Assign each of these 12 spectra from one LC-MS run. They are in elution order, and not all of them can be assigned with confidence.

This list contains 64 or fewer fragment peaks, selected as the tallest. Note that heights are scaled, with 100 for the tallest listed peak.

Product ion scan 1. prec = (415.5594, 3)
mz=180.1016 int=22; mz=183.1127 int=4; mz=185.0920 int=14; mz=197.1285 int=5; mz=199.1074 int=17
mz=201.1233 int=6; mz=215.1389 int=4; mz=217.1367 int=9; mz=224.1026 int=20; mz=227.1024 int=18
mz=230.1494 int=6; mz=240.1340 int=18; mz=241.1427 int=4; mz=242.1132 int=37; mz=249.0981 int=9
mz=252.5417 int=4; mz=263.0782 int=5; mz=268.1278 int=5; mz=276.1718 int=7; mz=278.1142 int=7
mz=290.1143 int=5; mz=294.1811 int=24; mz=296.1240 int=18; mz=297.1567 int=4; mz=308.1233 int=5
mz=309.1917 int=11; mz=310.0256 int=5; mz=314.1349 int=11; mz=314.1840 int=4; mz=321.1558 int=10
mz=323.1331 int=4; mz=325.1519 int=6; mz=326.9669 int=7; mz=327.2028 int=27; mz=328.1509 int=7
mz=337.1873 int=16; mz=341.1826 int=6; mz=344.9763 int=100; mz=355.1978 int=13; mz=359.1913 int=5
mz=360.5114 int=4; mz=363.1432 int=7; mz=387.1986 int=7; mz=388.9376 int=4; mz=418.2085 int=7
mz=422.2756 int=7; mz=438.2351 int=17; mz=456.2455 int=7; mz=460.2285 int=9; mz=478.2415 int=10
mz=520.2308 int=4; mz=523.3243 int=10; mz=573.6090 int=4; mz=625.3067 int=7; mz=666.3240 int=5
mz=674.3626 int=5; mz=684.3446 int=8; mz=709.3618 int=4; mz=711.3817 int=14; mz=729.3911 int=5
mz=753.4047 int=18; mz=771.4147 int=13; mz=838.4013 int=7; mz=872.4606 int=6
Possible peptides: unknown

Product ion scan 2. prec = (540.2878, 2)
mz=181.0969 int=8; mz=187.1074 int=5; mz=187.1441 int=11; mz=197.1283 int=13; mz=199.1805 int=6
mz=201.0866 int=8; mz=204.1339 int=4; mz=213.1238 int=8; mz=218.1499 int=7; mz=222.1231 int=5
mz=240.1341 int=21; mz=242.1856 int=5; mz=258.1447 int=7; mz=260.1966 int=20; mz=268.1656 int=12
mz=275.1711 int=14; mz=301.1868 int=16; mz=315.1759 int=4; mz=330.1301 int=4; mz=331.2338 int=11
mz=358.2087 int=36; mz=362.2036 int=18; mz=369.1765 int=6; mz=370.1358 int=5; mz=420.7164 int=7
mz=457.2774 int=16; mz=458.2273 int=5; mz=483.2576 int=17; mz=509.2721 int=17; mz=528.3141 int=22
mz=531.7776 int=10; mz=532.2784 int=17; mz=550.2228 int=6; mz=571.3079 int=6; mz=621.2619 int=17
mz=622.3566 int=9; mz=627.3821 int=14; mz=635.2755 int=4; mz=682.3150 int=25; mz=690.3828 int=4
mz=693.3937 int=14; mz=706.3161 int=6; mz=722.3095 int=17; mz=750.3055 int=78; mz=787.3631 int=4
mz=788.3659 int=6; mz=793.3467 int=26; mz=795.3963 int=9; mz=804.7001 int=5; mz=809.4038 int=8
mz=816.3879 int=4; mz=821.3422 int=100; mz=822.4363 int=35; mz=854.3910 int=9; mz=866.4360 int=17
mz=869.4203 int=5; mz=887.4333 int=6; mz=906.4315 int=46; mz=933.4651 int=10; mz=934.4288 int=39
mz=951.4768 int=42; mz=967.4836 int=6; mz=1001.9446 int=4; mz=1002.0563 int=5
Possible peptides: no reliable match
Part of the spectrum fits: GNSGAYEAALK, charge 2, m/z 540.77; its peaks: y(2) 260.1966, y(3) 331.2338, b(6) 550.2228, b(8) 750.3055, b(9) 821.3422, y(8) 822.4363, b(10) 934.4288

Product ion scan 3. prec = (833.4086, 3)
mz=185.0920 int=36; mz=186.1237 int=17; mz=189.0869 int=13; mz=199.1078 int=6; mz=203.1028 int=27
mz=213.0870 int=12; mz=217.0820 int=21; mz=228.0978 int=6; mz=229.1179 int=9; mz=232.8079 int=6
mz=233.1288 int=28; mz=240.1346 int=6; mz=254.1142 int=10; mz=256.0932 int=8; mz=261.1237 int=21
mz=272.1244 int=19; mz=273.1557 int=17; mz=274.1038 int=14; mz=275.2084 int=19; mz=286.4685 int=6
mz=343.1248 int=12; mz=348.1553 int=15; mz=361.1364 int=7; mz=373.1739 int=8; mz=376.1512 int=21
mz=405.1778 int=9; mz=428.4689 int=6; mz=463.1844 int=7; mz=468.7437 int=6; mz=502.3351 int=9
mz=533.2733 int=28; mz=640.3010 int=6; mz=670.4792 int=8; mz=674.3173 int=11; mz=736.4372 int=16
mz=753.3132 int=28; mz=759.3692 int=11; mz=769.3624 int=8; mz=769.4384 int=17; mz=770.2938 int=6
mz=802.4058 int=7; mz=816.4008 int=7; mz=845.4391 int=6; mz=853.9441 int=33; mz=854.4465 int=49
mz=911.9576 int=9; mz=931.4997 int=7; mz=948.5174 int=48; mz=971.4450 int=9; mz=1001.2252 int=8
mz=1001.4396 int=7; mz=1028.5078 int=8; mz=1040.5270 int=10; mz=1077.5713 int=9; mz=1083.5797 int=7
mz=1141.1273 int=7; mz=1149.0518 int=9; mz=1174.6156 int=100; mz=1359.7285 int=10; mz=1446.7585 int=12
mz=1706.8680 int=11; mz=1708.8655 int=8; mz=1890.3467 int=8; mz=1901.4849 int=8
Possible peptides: no reliable match

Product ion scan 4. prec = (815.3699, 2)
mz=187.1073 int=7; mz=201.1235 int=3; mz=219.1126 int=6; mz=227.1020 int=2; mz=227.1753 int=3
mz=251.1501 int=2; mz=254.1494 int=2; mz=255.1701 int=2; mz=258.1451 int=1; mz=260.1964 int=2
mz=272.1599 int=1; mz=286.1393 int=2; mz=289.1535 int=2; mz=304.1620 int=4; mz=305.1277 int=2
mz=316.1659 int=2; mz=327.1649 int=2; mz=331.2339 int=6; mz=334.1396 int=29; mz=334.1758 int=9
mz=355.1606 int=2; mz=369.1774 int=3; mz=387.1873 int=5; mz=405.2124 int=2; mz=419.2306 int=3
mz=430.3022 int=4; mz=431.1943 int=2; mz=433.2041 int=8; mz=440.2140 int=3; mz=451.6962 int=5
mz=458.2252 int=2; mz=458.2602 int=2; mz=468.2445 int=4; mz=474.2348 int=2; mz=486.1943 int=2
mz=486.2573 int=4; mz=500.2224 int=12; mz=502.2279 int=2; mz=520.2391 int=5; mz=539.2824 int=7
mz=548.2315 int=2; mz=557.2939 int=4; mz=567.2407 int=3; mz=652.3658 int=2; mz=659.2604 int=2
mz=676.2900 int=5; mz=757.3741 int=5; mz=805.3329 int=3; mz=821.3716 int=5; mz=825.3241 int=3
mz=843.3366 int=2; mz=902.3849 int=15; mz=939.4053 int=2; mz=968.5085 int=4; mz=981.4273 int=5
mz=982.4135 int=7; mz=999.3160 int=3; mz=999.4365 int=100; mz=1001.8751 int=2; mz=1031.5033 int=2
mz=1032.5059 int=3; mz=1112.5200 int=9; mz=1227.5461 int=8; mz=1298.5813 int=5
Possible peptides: none found

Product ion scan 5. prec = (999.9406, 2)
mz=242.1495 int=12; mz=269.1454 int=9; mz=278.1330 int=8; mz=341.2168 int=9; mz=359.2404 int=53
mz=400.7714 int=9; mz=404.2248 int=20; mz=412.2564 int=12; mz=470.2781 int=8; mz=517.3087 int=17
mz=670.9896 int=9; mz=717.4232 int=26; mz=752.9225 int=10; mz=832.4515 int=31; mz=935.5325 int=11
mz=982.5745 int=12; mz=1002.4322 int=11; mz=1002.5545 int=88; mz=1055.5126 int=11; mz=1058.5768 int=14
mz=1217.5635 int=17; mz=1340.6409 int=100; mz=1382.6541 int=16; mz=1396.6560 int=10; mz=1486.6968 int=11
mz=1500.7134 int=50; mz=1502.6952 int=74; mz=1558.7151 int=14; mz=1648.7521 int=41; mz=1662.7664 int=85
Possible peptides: no confident match

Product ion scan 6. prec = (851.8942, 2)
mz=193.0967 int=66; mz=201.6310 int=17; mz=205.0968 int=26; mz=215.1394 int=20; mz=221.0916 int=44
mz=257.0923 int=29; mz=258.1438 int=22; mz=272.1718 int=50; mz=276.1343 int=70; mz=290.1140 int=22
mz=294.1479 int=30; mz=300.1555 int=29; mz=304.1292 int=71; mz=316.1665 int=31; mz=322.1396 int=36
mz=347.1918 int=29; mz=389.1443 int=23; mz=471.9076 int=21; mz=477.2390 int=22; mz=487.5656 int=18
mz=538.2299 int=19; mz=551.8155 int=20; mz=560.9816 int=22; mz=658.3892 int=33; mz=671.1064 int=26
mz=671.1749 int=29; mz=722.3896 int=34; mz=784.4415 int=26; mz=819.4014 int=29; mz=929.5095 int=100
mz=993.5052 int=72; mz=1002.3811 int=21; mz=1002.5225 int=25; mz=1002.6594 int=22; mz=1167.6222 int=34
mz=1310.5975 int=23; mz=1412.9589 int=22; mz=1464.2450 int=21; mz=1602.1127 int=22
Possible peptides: no confident match

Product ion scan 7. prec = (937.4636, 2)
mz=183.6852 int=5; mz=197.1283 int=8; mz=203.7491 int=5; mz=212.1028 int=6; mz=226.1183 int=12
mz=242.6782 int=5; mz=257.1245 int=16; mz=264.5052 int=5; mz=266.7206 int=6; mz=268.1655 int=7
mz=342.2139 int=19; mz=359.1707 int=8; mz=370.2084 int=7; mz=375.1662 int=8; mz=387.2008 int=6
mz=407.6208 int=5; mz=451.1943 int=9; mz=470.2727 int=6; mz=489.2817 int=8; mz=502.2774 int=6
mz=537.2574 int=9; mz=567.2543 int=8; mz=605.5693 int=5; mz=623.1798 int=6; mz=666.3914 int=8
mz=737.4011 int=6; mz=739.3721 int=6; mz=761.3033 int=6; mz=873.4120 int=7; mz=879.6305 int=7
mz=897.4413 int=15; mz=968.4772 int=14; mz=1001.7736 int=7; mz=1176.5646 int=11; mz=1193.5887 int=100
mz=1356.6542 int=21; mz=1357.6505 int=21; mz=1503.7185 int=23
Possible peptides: unassigned
Part of the spectrum fits: AGAGIFYPQASATFSQTR, charge 2, m/z 936.97; its peaks: b(4) 257.1245, b(5) 370.2084, y(6) 739.3721, y(8) 897.4413, y(9) 968.4772, y(11) 1193.5887, y(12) 1356.6542, y(13) 1503.7185

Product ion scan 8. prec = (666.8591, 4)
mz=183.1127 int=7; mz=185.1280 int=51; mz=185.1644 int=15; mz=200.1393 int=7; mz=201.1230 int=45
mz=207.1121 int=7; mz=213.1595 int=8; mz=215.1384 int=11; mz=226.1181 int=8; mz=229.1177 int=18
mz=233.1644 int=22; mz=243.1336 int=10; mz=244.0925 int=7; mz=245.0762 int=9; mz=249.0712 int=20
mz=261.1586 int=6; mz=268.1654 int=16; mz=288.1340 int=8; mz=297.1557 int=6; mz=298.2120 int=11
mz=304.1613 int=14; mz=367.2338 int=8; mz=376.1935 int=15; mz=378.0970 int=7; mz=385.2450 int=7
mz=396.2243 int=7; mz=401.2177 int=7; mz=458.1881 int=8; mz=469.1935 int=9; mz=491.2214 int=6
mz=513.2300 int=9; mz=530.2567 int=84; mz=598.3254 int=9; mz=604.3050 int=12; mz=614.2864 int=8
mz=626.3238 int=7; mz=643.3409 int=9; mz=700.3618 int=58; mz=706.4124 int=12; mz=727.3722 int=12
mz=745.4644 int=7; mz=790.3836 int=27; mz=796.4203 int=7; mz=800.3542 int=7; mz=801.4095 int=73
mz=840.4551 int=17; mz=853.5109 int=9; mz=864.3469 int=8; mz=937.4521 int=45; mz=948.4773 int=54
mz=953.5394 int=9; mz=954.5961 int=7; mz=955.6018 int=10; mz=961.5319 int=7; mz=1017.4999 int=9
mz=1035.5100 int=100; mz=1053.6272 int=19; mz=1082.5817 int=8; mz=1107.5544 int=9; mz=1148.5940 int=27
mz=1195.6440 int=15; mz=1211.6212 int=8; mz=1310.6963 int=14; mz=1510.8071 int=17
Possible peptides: not identified
Part of the spectrum fits: ALLSFTGIPEER, charge 2, m/z 666.86; its peaks: b(2) 185.1280, b(3) 298.2120, y(2) 304.1613, b(4) 385.2450, y(4) 530.2567, y(5) 643.3409, y(6) 700.3618, y(7) 801.4095, y(8) 948.4773, y(9) 1035.5100, y(10) 1148.5940

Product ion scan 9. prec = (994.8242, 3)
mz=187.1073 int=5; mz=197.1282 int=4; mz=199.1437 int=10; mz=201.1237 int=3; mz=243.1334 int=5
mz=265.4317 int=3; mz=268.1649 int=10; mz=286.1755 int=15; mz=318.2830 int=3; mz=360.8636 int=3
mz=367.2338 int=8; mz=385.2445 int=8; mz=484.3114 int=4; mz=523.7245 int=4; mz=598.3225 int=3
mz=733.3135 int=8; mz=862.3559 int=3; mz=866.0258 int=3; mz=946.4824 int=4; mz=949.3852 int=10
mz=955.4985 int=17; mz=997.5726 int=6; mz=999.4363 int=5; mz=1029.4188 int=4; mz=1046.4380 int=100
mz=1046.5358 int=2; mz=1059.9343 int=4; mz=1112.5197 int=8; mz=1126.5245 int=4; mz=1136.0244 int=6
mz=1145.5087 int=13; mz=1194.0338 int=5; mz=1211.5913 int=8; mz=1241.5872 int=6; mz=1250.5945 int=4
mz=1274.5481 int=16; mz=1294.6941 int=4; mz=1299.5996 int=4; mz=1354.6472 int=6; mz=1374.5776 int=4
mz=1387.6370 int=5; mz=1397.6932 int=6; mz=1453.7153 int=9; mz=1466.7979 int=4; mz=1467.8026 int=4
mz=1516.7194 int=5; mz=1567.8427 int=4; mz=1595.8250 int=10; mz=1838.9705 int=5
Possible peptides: none found

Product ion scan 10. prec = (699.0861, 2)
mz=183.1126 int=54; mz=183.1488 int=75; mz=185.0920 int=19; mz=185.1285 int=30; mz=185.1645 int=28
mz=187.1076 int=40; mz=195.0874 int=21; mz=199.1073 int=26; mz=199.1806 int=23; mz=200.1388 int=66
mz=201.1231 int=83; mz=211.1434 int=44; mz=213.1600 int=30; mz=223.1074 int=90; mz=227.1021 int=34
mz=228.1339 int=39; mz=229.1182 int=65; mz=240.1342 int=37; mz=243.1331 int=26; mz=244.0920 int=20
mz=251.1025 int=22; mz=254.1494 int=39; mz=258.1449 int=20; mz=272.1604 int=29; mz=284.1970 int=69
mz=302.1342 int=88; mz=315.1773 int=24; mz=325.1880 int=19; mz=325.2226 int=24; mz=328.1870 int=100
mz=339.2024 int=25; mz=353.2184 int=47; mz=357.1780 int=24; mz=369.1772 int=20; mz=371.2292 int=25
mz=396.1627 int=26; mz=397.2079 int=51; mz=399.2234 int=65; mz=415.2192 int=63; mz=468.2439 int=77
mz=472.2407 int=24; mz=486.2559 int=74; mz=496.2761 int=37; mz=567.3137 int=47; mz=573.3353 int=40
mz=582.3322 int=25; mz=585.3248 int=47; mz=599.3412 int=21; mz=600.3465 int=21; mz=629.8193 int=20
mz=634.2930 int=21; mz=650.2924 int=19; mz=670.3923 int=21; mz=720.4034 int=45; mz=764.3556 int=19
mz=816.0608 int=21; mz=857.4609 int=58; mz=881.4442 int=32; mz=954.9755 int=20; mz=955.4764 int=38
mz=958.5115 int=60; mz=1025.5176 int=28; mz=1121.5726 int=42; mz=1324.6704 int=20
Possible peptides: no confident match

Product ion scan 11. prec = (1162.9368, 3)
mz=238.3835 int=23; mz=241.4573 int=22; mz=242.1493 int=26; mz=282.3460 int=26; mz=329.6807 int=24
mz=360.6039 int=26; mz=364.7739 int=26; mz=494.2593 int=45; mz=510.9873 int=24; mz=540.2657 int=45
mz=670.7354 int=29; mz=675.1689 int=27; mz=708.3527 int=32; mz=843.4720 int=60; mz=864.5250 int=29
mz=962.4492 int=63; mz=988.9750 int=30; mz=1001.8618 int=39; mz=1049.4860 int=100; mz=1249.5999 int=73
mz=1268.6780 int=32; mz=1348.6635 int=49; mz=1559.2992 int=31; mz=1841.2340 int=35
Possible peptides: no peptide assigned
Part of the spectrum fits: IQGIGAGFVPDVLDVSLLDEVVTVSNDDAISTAR, charge 3, m/z 1162.61; its peaks: b(2) 242.1493, b(9) 843.4720, y(9) 962.4492, y(10) 1049.4860, y(12) 1249.5999, y(13) 1348.6635

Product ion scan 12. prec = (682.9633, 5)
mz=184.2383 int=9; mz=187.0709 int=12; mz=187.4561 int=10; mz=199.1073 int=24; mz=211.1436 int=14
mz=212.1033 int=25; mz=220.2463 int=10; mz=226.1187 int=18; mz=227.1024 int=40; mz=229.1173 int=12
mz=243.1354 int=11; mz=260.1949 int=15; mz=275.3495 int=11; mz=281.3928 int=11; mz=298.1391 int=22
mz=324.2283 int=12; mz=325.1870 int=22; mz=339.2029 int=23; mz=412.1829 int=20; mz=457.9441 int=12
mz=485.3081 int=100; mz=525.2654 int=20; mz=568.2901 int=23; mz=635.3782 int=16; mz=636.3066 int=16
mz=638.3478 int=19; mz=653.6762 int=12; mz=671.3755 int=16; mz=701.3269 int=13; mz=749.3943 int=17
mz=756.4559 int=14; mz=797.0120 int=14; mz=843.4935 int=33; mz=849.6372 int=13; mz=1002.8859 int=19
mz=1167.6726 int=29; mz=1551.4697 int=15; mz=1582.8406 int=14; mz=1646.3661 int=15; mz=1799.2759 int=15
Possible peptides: unidentified

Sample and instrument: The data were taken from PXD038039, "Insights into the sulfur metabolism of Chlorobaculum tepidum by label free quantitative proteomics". Organism: Chlorobaculum tepidum TLS. The sample: material: whole cell lysate; time: 20 hours post incubation. Proteins were subjected to digestion with trypsin. Fragmentation = HCD.